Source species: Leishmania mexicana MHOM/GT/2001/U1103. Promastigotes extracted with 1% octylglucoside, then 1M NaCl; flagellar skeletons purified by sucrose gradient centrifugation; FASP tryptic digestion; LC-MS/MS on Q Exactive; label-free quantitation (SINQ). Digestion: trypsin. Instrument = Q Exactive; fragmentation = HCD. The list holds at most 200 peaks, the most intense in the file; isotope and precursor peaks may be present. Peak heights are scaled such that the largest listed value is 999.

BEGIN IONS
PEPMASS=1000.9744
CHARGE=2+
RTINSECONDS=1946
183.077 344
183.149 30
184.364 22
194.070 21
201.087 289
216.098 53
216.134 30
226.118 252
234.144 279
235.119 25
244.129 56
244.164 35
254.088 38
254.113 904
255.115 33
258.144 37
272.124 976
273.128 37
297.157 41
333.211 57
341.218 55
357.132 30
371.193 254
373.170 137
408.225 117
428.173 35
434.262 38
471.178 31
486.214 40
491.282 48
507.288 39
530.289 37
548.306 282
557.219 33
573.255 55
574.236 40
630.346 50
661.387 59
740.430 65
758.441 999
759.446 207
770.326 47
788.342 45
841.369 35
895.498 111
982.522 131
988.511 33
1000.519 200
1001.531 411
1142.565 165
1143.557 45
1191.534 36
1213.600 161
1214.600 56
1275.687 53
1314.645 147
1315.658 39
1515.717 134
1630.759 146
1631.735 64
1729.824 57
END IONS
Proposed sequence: [Acetyl]-ASAVDSNTAC[Carbamidomethyl]SHPLGGTVSK - 0.99
Elemental formula: C81H133N25O32S; Theoretical neutral mass: 1999.9269 Da; Explained intensity: 79%; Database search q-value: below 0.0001; Protein match: Uncharacterized protein (LMXM_13_1050, E9APC9); Location: 2-21; Observed mass: 1999.934 Da; Stretches of unproven order: A1-S2, S19-K20
Assignments:
y2+ +SK: 234.144
y3+ +V: 333.211
y4+ +T: 434.262
y5+ +G: 491.282
y6+ +G: 548.306
y7+ +L: 661.387
y8+ +P: 758.441
y9+ +H: 895.498
y10+ +S: 982.522
y11+ +C[Carbamidomethyl]: 1142.565
y12+ +A: 1213.600
y13+ +T: 1314.645
y15+ +SN: 1515.717
y16+ +D: 1630.759
y17+ +V: 1729.824
b2+ +[Acetyl]-AS: 201.087
b3+ +A: 272.124
b4+ +V: 371.193
b5+ +D: 486.214
b6+ +S: 573.255
b8+ +NT: 788.342
y2-H2O+: 216.134
y6-H2O+: 530.289
y8-H2O+: 740.430
b2-H2O+: 183.077
b3-H2O+: 254.113
b8-H2O+: 770.326
b9-H2O+: 841.369
a3+: 244.129
int. NT: 216.098
int. HP: 235.119
int. SAV: 258.144
int. SAVD: 373.170
b3-H2O+ isotope: 255.115
b3+ isotope: 273.128
y8+ isotope: 759.446
y12+ isotope: 1214.600
y13+ isotope: 1315.658